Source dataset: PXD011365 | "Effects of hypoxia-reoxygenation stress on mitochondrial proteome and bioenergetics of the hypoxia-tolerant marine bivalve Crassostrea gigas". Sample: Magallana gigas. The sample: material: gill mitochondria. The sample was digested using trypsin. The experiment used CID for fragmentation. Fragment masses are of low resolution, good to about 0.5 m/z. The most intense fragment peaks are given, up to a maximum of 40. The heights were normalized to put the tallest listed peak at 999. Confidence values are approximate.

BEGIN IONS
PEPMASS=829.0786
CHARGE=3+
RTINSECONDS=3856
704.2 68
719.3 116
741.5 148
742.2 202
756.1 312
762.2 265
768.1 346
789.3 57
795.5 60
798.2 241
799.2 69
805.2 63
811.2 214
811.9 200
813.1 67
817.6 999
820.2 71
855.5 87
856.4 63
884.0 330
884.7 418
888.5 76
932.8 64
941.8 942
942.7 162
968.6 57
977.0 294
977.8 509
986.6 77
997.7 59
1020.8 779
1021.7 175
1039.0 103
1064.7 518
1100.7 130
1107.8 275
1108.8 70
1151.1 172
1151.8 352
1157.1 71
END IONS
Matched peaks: 941.8 = y19 2+, 1020.8 = y21 2+, 768.1 = y24 3+, 884.0 = y18 2+, 977.0 = y20 2+, 1107.8 = y23 2+, 798.2 = y16 2+, 1151.1 = y24 2+, 741.5 = y15 2+, 1100.7 = y10, 719.3 = b8, 855.5 = y17 2+, 888.5 = y8, 997.7 = b22 2+
Potential peptides:
- LASSSSADGDLPGVGAVLGSHDFTPK | good, 90%
PTMs: none
Precursor error: +0.3 ppm
Matched intensity: 43%
Bond coverage: 12 of 25
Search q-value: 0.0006
Residues whose order the peaks leave open: L1-A2, P12-A16, V17-L18, G19-D22, F23-K26